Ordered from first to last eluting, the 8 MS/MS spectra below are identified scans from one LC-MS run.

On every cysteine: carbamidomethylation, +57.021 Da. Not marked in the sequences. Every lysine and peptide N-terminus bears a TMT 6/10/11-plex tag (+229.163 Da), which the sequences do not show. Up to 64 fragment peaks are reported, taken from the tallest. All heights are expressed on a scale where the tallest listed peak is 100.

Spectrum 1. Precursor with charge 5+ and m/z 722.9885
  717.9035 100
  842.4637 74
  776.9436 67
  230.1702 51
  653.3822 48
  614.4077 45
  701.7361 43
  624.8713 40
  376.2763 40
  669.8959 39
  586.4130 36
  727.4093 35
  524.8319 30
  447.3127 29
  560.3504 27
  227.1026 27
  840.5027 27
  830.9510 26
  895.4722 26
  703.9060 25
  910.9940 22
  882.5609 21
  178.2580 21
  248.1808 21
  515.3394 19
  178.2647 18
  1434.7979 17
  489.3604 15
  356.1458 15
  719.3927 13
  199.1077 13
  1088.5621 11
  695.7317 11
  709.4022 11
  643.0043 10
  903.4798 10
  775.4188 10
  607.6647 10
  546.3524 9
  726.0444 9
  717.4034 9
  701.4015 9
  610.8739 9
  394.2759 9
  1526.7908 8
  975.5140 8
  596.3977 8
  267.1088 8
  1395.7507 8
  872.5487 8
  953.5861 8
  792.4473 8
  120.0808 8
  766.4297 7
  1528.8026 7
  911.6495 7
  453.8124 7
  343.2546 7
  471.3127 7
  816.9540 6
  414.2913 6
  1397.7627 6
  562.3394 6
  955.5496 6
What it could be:
- KLSFNAEGEPEEHMVDNWRPAQPLK at M+1 | 0.95
Marked peaks:
m/z 717.90: b9^2
m/z 842.46: y12^2
m/z 776.94: y11^2
m/z 230.17: whole tag
m/z 653.38: b8^2
m/z 624.87: b7^2
m/z 376.28: y1
m/z 669.90: y9^2
m/z 586.41: y3
m/z 727.41: y10^2
m/z 524.83: b5^2
m/z 560.35: b6^2
m/z 227.10: int. EP
m/z 830.95: b11^2
m/z 895.47: b12^2
m/z 910.99: y13^2
m/z 882.56: y6
m/z 1434.80: b9
m/z 489.36: y2
m/z 356.15: int. EPE
m/z 199.11: int. EP-CO
m/z 1088.56: y16^2
m/z 643.00: b13^3
m/z 607.66: y13^3
m/z 726.04: y16^3
m/z 394.28: b3^2
m/z 975.51: y14^2
m/z 267.11: int. EH
m/z 120.08: imm(F)
m/z 766.43: b10^2

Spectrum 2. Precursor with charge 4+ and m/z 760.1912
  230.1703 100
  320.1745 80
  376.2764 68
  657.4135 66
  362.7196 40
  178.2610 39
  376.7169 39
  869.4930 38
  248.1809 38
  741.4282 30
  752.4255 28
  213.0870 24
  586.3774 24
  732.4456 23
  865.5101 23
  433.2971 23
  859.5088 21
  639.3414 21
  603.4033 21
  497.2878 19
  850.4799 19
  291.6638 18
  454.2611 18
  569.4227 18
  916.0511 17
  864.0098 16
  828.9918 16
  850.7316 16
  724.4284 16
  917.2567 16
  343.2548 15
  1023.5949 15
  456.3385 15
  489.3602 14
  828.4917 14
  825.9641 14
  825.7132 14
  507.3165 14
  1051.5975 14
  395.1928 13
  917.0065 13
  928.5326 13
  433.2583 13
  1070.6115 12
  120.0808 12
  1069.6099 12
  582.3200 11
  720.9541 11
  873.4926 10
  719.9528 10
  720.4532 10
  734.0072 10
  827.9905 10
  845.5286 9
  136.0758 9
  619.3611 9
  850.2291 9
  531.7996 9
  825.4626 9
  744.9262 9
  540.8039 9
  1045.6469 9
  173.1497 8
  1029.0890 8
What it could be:
- ISVGAPDLSLEASEGGIKLPHMK at M+1 | 0.90
Marked peaks:
m/z 230.17: whole tag
m/z 376.28: y1
m/z 657.41: b5
m/z 869.49: b7
m/z 741.43: y4
m/z 586.38: b4
m/z 828.99: y11^2 2nd isotope
m/z 343.25: b1
m/z 828.49: y11^2 isotope
m/z 507.32: y2
m/z 1051.60: b9-H2O
m/z 1070.61: b9 isotope
m/z 1069.61: b9
m/z 720.95: y9^2 2nd isotope
m/z 719.95: y9^2
m/z 720.45: y9^2 isotope
m/z 827.99: y11^2

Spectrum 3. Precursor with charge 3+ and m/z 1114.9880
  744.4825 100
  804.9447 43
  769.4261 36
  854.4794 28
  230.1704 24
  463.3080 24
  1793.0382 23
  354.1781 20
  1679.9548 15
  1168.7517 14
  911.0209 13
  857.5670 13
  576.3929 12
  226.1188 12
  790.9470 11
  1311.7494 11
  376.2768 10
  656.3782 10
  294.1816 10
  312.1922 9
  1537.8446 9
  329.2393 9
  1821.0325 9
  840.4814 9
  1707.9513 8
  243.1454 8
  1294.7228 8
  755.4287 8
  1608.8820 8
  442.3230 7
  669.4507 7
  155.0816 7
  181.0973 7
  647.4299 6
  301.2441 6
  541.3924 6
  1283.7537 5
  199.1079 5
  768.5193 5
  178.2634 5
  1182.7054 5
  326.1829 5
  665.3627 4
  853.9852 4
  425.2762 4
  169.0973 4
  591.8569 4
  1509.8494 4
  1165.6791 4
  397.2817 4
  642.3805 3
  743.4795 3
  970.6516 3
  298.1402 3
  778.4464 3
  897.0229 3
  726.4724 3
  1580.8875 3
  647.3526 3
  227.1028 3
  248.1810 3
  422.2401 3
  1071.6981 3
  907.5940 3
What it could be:
- VLVQVREEEPEAVLPGAQPTLIPAISK at M+1 | 0.99
Marked peaks:
m/z 744.48: y5
m/z 804.94: b12^2
m/z 769.43: b11^2
m/z 854.48: b13^2
m/z 230.17: whole tag
m/z 463.31: y2
m/z 1793.04: a14
m/z 354.18: int. PGAQ
m/z 1679.95: a13
m/z 1168.75: y9
m/z 911.02: b14^2
m/z 857.57: y6
m/z 576.39: y3
m/z 226.12: int. QP
m/z 1311.75: b9
m/z 376.28: y1
m/z 656.38: b9^2
m/z 294.18: int. PTL-H2O
m/z 312.19: int. PTL
m/z 1537.84: b11
m/z 329.24: b1
m/z 1821.03: b14
m/z 1707.95: b13
m/z 1294.72: b9-NH3
m/z 1608.88: b12
m/z 442.32: b2
m/z 669.45: b4
m/z 155.08: int. PG
m/z 181.10: int. PT-H2O
m/z 647.43: y4
m/z 301.24: a1
m/z 541.39: b3
m/z 1283.75: a9
m/z 199.11: int. PT
m/z 768.52: b5
m/z 1182.71: b8
m/z 425.28: int. PTLI
m/z 169.10: int. PA
m/z 591.86: b8^2
m/z 1509.85: a11
m/z 1165.68: b8-NH3
m/z 970.65: y7
m/z 298.14: int. PEA
m/z 726.47: y5-H2O
m/z 1580.89: a12
m/z 227.10: int. EP
m/z 1071.70: y8
m/z 907.59: b6-NH3

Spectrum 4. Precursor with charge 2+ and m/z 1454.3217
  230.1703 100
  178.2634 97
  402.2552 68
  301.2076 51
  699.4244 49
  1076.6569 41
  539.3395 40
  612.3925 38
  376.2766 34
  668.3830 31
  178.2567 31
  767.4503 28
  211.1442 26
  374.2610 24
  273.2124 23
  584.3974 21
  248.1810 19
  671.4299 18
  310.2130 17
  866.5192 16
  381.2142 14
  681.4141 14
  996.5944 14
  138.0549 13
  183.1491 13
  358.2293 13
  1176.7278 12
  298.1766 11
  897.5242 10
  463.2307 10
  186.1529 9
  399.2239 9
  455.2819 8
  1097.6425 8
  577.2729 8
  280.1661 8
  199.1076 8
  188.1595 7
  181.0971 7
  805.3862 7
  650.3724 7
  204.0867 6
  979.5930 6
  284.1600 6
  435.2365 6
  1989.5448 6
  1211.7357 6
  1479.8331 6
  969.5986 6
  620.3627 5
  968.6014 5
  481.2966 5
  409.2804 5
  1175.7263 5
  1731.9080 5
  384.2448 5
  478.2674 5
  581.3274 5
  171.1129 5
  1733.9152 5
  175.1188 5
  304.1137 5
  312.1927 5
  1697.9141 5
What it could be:
- ATPLSPTVTLSMSTDVPLVVEYK at M+1 | 0.99
Marked peaks:
m/z 230.17: whole tag
m/z 402.26: b2
m/z 301.21: b1
m/z 699.42: b5
m/z 1076.66: y7
m/z 539.34: y2
m/z 612.39: b4
m/z 376.28: y1
m/z 668.38: y3
m/z 767.45: y4
m/z 211.14: int. PL
m/z 374.26: a2
m/z 273.21: a1
m/z 584.40: a4
m/z 671.43: a5
m/z 310.21: int. VPL
m/z 866.52: y5
m/z 681.41: b5-H2O
m/z 996.59: b8
m/z 183.15: int. PL-CO
m/z 1176.73: y8 isotope
m/z 298.18: int. PLS
m/z 897.52: b7
m/z 399.22: int. TPLS
m/z 1097.64: b9
m/z 280.17: int. PLS-H2O
m/z 199.11: int. TP
m/z 181.10: int. TP-H2O
m/z 650.37: y3-H2O
m/z 969.60: a8 isotope
m/z 968.60: a8
m/z 481.30: b3-H2O
m/z 409.28: int. VPLV
m/z 1175.73: y8
m/z 1731.91: b15
m/z 384.24: b2-H2O
m/z 171.11: int. TP-CO
m/z 304.11: int. STD
m/z 312.19: int. TPL

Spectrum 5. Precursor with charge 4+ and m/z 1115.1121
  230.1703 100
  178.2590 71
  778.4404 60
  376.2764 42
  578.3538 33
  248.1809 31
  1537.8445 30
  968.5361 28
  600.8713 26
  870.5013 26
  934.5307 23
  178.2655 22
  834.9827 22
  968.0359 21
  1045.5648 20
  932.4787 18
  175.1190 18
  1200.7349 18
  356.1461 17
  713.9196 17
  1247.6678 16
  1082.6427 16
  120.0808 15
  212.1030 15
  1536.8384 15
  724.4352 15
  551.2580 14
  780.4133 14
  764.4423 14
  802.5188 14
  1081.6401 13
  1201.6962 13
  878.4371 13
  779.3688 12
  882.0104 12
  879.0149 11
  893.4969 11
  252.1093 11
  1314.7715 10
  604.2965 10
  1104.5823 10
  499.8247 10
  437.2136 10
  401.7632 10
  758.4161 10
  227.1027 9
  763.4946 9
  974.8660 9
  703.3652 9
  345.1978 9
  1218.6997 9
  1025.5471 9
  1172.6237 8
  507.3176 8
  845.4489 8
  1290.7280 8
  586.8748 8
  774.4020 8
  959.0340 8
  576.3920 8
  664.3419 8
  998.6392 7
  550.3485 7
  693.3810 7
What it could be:
- DQMVASSPSLFKPEDFKPLDPTQEPIFPPELLR at M+1 | 0.90
Marked peaks:
m/z 230.17: whole tag
m/z 1537.84: y13 isotope
m/z 175.12: y1
m/z 1082.64: y9 isotope
m/z 120.08: imm(F)
m/z 1536.84: y13
m/z 724.44: y6
m/z 1081.64: y9
m/z 604.30: b3
m/z 703.37: b4
m/z 345.20: b1
m/z 774.40: b5

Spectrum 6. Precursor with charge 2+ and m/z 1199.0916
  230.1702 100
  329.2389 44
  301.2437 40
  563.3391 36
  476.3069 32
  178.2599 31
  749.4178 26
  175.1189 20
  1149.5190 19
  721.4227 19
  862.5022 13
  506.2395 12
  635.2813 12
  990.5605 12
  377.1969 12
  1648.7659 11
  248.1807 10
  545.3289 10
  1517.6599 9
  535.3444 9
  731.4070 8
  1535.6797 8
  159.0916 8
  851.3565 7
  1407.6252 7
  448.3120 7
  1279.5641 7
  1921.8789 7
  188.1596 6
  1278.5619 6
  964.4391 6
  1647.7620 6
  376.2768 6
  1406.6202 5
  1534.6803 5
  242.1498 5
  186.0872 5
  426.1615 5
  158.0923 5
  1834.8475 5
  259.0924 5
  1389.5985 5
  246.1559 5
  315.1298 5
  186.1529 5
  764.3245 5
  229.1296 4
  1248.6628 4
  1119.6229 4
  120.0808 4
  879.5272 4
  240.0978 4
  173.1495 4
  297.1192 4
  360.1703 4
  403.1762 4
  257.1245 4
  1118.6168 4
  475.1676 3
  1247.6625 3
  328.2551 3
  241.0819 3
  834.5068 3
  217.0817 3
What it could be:
- VFSWLQQEGQLSEEEMAR at M+1 | 0.99
Marked peaks:
m/z 230.17: whole tag
m/z 329.24: b1
m/z 301.24: a1
m/z 563.34: b3
m/z 476.31: b2
m/z 749.42: b4
m/z 175.12: y1
m/z 1149.52: y10
m/z 721.42: a4
m/z 862.50: b5
m/z 506.24: y4
m/z 635.28: y5
m/z 990.56: b6
m/z 377.20: y3
m/z 1648.77: y14 isotope
m/z 545.33: b3-H2O
m/z 1517.66: y13-NH3
m/z 535.34: a3
m/z 731.41: b4-H2O
m/z 1535.68: y13 isotope
m/z 159.09: imm(W)
m/z 851.36: y7
m/z 1407.63: y12 isotope
m/z 448.31: a2
m/z 1279.56: y11 isotope
m/z 1278.56: y11
m/z 964.44: y8
m/z 1647.76: y14
m/z 1406.62: y12
m/z 1534.68: y13
m/z 242.15: int. LQ
m/z 186.09: int. GQ
m/z 158.09: y1-NH3
m/z 259.09: int. EE
m/z 1389.60: y12-NH3
m/z 246.16: y2
m/z 315.13: int. QEG
m/z 764.32: y6
m/z 229.13: y2-NH3
m/z 1248.66: b8 isotope
m/z 1119.62: b7 isotope
m/z 120.08: imm(F)
m/z 297.12: int. QEG-H2O
m/z 360.17: y3-NH3
m/z 257.12: int. QQ
m/z 1118.62: b7
m/z 475.17: int. SEEE
m/z 1247.66: b8
m/z 241.08: int. EE-H2O
m/z 834.51: a5
m/z 217.08: int. SE

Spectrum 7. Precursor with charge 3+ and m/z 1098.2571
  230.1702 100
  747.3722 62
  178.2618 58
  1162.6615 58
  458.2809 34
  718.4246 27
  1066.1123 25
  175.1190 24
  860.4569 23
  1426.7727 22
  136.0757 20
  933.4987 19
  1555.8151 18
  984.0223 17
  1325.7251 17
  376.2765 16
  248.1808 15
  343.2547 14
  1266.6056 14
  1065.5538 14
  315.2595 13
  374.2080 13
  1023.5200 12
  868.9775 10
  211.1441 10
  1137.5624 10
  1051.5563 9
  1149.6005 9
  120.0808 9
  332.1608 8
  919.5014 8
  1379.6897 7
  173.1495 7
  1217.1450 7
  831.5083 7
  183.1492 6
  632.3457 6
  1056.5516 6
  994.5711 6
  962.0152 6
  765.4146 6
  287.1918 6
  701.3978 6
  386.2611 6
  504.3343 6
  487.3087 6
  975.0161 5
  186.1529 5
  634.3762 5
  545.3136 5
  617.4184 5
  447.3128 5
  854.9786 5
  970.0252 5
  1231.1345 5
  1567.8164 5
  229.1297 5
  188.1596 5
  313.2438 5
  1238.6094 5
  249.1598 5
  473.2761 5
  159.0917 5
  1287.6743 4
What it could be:
- LDSSDIYNELKETYPAYLPLYVAR at M+1 | 0.99
Marked peaks:
m/z 230.17: whole tag
m/z 747.37: b5
m/z 1162.66: y10
m/z 458.28: b2
m/z 718.42: y6
m/z 175.12: y1
m/z 860.46: b6
m/z 1426.77: y12
m/z 136.08: imm(Y)
m/z 933.50: b12^2
m/z 1555.82: y13
m/z 984.02: b13^2
m/z 1325.73: y11
m/z 343.25: b1
m/z 1266.61: b9
m/z 1065.55: b14^2
m/z 315.26: a1
m/z 374.21: int. YLP
m/z 1023.52: b7
m/z 868.98: b11^2
m/z 211.14: int. LP
m/z 1137.56: b8
m/z 1149.60: b16^2
m/z 332.16: int. YPA
m/z 1379.69: b10
m/z 831.51: y7
m/z 183.15: int. LP-CO
m/z 632.35: b4
m/z 1056.55: b14-H2O^2
m/z 994.57: y8
m/z 701.40: y6-NH3
m/z 487.31: int. KE
m/z 975.02: b13-H2O^2
m/z 545.31: b3
m/z 1231.13: b17^2
m/z 229.13: y2-NH3
m/z 1238.61: a9
m/z 473.28: int. PLYV
m/z 1287.67: b18^2

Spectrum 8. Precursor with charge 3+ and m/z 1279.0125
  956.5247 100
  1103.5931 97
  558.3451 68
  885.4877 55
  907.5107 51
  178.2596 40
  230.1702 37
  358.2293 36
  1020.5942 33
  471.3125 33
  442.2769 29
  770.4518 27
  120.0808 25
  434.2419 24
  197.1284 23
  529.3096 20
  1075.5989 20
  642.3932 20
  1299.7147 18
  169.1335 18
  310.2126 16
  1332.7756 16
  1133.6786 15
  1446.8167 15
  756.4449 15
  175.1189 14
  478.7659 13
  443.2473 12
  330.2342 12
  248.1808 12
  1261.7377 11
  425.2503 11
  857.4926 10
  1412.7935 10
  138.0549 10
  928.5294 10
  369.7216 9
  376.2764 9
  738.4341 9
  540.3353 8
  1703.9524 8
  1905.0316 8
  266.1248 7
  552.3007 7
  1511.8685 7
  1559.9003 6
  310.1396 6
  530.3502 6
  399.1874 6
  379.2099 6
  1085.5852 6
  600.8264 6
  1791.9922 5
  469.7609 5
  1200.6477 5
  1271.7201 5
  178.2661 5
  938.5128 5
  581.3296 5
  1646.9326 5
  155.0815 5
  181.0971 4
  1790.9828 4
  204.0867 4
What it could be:
- QLSPTEAFPVLVGDMDNSGSLNAQIIHQLSPGLR at M+1 | 0.99
Marked peaks:
m/z 956.52: b7
m/z 1103.59: b8
m/z 558.35: b3
m/z 885.49: b6
m/z 907.51: y8
m/z 230.17: whole tag
m/z 358.23: b1
m/z 1020.59: y9
m/z 471.31: b2
m/z 442.28: y4
m/z 770.45: y7
m/z 120.08: imm(F)
m/z 197.13: int. PV
m/z 529.31: y5
m/z 1075.60: a8
m/z 642.39: y6
m/z 1299.71: b10
m/z 169.13: int. PV-CO
m/z 310.21: int. PVL
m/z 1332.78: y12
m/z 1133.68: y10
m/z 1446.82: y13
m/z 756.44: b5
m/z 175.12: y1
m/z 330.23: a1
m/z 1261.74: y11
m/z 425.25: y4-NH3
m/z 857.49: a6
m/z 1412.79: b11
m/z 928.53: a7
m/z 738.43: b5-H2O
m/z 540.34: b3-H2O
m/z 1703.95: y16
m/z 1905.03: y18
m/z 266.12: int. HQ
m/z 1511.87: b12
m/z 1559.90: y14
m/z 530.35: a3
m/z 399.19: int. PTEA
m/z 379.21: int. IHQ
m/z 1085.59: b8-H2O
m/z 1791.99: y17 isotope
m/z 1200.65: b9
m/z 1271.72: a10
m/z 938.51: b7-H2O
m/z 581.33: int. PVLVGD
m/z 1646.93: y15
m/z 155.08: int. PG
m/z 1790.98: y17

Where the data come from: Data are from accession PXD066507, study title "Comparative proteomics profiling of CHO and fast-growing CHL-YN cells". Species: Cricetulus griseus. Recorded for this sample: tmt channels: CHO-K1-IgG cells, CHL-YN-IgG cells, lung tissue (triplicates); fraction: 12. The proteins had been digested by trypsin. Instrument used: Orbitrap Fusion Lumos. Fragmentation used: HCD.